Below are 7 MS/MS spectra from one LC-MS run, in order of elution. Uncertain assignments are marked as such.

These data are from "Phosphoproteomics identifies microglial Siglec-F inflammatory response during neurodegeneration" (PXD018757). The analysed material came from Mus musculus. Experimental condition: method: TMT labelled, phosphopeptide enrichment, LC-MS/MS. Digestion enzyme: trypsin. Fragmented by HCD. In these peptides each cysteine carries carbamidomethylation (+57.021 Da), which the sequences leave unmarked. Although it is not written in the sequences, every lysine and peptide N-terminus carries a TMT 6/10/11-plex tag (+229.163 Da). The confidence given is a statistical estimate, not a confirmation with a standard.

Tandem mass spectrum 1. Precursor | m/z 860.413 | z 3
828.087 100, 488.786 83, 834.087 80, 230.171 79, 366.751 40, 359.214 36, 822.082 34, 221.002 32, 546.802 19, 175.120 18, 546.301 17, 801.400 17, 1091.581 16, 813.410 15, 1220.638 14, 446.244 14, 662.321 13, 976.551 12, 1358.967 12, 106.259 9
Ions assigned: y1 = 175.120, y4++ = 366.751, y6++ = 488.786, y7 = 1091.581, y7++ = 546.301, y8 = 1220.638, b1 = 359.214, b2 = 446.244, b4 = 662.321, cleaved tag = 230.171, y7++ M+1 = 546.802
Rank 1: ESSES(+79.97)TNTTIEDEDTKVR, tentative; ESSEST(+79.97)NTTIEDEDTKVR, speculative; ESSESTNT(+79.97)TIEDEDTKVR, speculative; ESSESTNTT(+79.97)IEDEDTKVR, speculative

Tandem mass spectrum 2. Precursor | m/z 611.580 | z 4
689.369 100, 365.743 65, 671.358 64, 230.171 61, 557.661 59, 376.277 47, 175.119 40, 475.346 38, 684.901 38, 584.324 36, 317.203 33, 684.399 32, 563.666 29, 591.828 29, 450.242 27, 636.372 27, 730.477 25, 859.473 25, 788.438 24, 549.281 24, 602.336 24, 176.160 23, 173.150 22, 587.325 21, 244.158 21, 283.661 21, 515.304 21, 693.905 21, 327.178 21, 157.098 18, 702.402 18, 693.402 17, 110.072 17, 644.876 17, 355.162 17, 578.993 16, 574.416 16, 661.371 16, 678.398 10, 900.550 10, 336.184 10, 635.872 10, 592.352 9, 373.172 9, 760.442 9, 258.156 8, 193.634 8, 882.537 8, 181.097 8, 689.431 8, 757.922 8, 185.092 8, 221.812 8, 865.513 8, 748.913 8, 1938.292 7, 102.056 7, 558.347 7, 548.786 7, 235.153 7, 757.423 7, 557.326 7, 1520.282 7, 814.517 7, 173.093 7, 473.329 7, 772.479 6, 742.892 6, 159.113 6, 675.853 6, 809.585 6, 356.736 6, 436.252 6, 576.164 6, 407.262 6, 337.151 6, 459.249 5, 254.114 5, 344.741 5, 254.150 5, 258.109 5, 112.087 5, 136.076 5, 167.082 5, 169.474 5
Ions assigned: y1 = 175.119, y4 = 730.477, y4++ = 365.743, b1 = 317.203, b3 = 515.304, b4 = 602.336, b5 = 689.369, b6 = 788.438, b7 = 859.473, y4-H2O++ = 356.736, y5-H3PO4++ = 407.262, y6-H3PO4 = 900.550, y10-H3PO4++ = 644.876, y11-H3PO4++ = 693.402, b4-H2O = 584.324, b5-H2O = 671.358, a5 = 661.371, a6 = 760.442, internal PTSS = 373.172, imm(R-NH3) = 112.087, cleaved tag = 230.171, y11-H3PO4++ M+1 = 693.905
Rank 1: SPTSSVATPSSTIST(+79.97)PTKR, good; SPTSSVATPSSTIS(+79.97)TPTKR, speculative
PTMs: phosphorylation on T15; Calculated monoisotopic mass: 2442.2773 Da

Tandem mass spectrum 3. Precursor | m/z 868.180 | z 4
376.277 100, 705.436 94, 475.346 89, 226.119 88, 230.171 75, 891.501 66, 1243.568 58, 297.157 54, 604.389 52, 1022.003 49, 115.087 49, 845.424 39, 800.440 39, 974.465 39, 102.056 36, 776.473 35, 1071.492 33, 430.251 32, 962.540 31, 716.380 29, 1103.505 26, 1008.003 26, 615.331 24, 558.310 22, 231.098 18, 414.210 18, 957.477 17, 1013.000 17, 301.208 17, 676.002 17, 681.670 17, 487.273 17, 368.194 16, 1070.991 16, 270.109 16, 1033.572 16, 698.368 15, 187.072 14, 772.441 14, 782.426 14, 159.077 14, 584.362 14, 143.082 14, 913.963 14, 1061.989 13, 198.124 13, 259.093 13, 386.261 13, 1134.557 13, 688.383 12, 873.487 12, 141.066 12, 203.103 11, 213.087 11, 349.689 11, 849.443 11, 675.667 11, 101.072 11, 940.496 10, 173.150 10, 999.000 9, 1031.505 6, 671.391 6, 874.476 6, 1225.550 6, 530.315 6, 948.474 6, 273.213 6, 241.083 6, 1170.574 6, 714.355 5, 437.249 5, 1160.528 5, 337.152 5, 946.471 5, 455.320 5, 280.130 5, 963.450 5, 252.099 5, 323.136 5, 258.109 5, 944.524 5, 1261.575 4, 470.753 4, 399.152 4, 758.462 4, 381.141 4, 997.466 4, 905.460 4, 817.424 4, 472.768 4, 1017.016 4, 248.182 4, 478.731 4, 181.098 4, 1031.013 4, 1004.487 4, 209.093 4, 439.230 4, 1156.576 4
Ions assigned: y1 = 376.277, y2 = 475.346, y3 = 604.389, y4 = 705.436, y5 = 776.473, y6 = 891.501, y7 = 962.540, y8 = 1033.572, b1 = 301.208, b2 = 430.251, b3 = 487.273, b4 = 558.310, b5 = 615.331, b6 = 716.380, b7 = 845.424, b8 = 974.465, b9 = 1103.505, b10 = 1160.528, b16++ = 1070.991, y5-H2O = 758.462, y6-H2O = 873.487, y6-NH3 = 874.476, y6-H2O++ = 437.249, y7-H2O = 944.524, y7-H2O++ = 472.768, b6-H2O = 698.368, b11-H3PO4 = 1243.568, b13-H3PO4++ = 849.443, b14-H3PO4++ = 913.963, b15-H3PO4++ = 957.477, b15-H2O++ = 997.466, b16-H3PO4++ = 1022.003, b16-H2O++ = 1061.989, b18-H3PO4++ = 1134.557, a1 = 273.213, a4 = 530.315, a6 = 688.383, a7 = 817.424, a8 = 946.471, internal AA-CO = 115.087, internal GT-H2O = 141.066, internal AA = 143.082, internal GT = 159.077, internal EG = 187.072, internal PQ-CO = 198.124, internal TE-CO = 203.103, internal TE-H2O = 213.087, internal PQ = 226.119, internal TE = 231.098, internal EE-H2O = 241.083, internal EGA = 258.109, internal EE = 259.093, internal PQA = 297.157, internal PQAA = 368.194, internal PQAAA = 439.230, internal PK = 455.320, internal PKE = 584.362, internal PKES = 671.391, internal PKESE = 800.440, imm(Q) = 101.072, imm(E) = 102.056, cleaved tag = 230.171, b16++ M+1 = 1071.492
Rank 1: AEGAGTEEEGT(+79.97)PKESEPQAAADATEVK, good
PTMs: phosphorylation on T11; Calculated monoisotopic mass: 3468.6754 Da

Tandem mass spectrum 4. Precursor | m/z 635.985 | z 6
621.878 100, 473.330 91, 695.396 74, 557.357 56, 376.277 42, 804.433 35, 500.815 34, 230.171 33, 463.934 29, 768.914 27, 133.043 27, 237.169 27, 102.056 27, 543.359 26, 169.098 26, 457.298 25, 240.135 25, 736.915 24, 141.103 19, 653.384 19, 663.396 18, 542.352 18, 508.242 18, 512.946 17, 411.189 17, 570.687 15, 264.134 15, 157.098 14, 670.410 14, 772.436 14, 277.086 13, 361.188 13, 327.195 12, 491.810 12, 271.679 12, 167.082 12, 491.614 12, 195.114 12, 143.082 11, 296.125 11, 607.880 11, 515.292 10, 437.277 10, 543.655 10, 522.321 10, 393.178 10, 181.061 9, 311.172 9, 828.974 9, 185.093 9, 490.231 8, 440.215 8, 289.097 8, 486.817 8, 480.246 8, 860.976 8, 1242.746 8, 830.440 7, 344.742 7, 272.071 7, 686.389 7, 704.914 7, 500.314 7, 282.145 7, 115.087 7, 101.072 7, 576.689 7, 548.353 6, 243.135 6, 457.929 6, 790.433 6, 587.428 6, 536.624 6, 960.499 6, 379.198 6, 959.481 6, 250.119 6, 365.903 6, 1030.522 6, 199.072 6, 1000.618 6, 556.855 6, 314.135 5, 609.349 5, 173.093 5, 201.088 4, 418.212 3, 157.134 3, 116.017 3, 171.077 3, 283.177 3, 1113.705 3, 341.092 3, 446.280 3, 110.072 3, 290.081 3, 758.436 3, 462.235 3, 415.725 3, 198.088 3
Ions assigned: y1 = 376.277, y2 = 473.330, y2++ = 237.169, b1 = 587.428, b2++ = 344.742, b4++ = 457.298, b5 = 1000.618, b5++ = 500.815, b6 = 1113.705, b6++ = 557.357, b7 = 1242.746, b7++ = 621.878, b8++ = 695.396, b9++ = 768.914, b10++ = 804.433, b11++ = 860.976, y3-H3PO4 = 542.352, y3-H3PO4++ = 271.679, y4-H3PO4 = 670.410, y5-H3PO4 = 830.440, y5-H3PO4++ = 415.725, y6-H3PO4 = 959.481, y6-H3PO4++ = 480.246, y7-H3PO4 = 1030.522, b5-H2O++ = 491.810, b6-H2O++ = 548.353, b8-H2O++ = 686.389, b13-NH3++ = 960.499, internal AA-CO = 115.087, internal PA-CO = 141.103, internal AA = 143.082, internal SP-CO = 157.098, internal SP-H2O = 167.082, internal PA = 169.098, internal AE-CO = 173.093, internal SP = 185.093, internal PP = 195.114, internal AE = 201.088, internal PAA = 240.135, internal LE = 243.135, internal SPP-H2O = 264.134, internal EC-H2O = 272.071, internal EM(+15.99) = 277.086, internal SPP = 282.145, internal CQ = 289.097, internal EC = 290.081, internal ESP-H2O = 296.125, internal PAAA = 311.172, internal ESP = 314.135, internal SPPP = 379.198, internal ESPP = 411.189, internal PAAAE = 440.215, internal PPPSE = 508.242, imm(Q) = 101.072, imm(E) = 102.056, imm(C(cam)) = 133.043, cleaved tag = 230.171
Rank 1: KTPQSLEM(+15.99)M(+15.99)AIESPPPSEPAAAECQS(+79.97)PK, firm
PTMs: oxidation on M8, oxidation on M9 and phosphorylation on S26; Calculated monoisotopic mass: 3809.8536 Da

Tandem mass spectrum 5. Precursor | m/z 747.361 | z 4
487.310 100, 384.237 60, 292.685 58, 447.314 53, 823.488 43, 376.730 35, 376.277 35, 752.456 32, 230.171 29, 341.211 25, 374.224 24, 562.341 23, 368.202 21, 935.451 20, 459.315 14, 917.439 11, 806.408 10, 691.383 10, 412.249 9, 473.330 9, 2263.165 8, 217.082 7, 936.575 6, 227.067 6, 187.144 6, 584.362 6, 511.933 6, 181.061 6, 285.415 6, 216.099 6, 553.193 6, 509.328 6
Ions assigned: y1 = 376.277, y2 = 447.314, y3 = 562.341, y4 = 691.383, y5 = 806.408, y6 = 935.451, b2 = 374.224, b3 = 487.310, b4 = 584.362, b6 = 752.456, b7 = 823.488, b8 = 936.575, y6-H2O = 917.439, a3 = 459.315, internal TN = 216.099, cleaved tag = 230.171
Rank 1: GSLPPAALES(+79.97)SDSTNTTIEDEDAK, speculative; GSLPPAALESS(+79.97)DSTNTTIEDEDAK, speculative; GSLPPAALESSDS(+79.97)TNTTIEDEDAK, speculative; GSLPPAALESSDSTNT(+79.97)TIEDEDAK, speculative

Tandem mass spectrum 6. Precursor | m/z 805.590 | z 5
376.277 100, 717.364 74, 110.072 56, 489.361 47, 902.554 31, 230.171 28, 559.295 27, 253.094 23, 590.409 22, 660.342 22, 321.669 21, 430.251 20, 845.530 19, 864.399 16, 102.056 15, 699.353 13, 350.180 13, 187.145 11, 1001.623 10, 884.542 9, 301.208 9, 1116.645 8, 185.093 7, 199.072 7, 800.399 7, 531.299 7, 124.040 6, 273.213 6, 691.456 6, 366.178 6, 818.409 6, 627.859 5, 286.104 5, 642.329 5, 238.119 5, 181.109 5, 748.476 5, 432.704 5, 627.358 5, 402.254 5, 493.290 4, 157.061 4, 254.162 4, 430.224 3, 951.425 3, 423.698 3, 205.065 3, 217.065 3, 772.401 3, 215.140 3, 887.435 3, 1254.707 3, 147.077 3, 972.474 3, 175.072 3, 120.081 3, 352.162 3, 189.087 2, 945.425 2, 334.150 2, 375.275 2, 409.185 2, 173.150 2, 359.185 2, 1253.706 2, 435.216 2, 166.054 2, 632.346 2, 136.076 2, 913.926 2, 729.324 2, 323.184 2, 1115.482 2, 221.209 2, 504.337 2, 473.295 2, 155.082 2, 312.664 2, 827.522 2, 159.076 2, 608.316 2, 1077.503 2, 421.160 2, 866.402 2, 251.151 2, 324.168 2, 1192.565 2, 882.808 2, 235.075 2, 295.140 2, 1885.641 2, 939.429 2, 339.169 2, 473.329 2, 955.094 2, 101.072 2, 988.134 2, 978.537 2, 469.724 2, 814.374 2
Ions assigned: y1 = 376.277, y2 = 489.361, y3 = 590.409, y4 = 691.456, y5 = 748.476, y6 = 845.530, y7 = 902.554, y8 = 1001.623, y9 = 1116.645, y10 = 1253.706, y10++ = 627.358, b1 = 301.208, b2 = 430.251, b3 = 559.295, b4 = 660.342, b5 = 717.364, b6 = 864.399, b7 = 951.425, y6-H2O = 827.522, y7-H2O = 884.542, b4-H2O = 642.329, b5-H2O = 699.353, b6-CH4SO = 800.399, b7-CH4SO = 887.435, b16-H3PO4++ = 945.425, a1 = 273.213, a2 = 402.254, a3 = 531.299, a4 = 632.346, internal SS-CO = 147.077, internal GP = 155.082, internal SS-H2O = 157.061, internal TG = 159.076, internal SS = 175.072, internal TI-CO = 187.145, internal GM(+15.99) = 205.065, internal TI = 215.140, internal M(+15.99)S-H2O = 217.065, internal M(+15.99)S = 235.075, internal LH = 251.151, internal HD = 253.094, internal PR = 254.162, internal HDV = 352.162, internal LHD = 366.178, internal HDVG = 409.185, internal PRS(+79.97) = 421.160, imm(E) = 102.056, imm(H) = 110.072, cleaved tag = 230.171, y10++ M+1 = 627.859, y10 M+1 = 1254.707
Rank 1: AEETGM(+15.99)SSEDDGLPRS(+79.97)PPEM(+15.99)SLLHDVGPGTTIK, tentative; AEETGM(+15.99)SS(+79.97)EDDGLPRSPPEM(+15.99)SLLHDVGPGTTIK, speculative

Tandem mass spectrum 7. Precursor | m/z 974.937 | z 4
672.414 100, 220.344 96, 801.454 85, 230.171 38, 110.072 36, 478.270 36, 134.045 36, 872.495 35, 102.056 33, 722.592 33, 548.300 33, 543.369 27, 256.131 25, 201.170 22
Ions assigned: y1 = 134.045, b3 = 543.369, b4 = 672.414, b5 = 801.454, b6 = 872.495, imm(E) = 102.056, cleaved tag = 230.171
Rank 1: LTVEEAT(+79.97)ASVSEGGGLQGISM(+15.99)KDSDEEDEEDD, speculative; LTVEEATAS(+79.97)VSEGGGLQGISM(+15.99)KDSDEEDEEDD, speculative; LTVEEATASVSEGGGLQGIS(+79.97)M(+15.99)KDSDEEDEEDD, speculative; LTVEEATASVSEGGGLQGISM(+15.99)KDS(+79.97)DEEDEEDD, speculative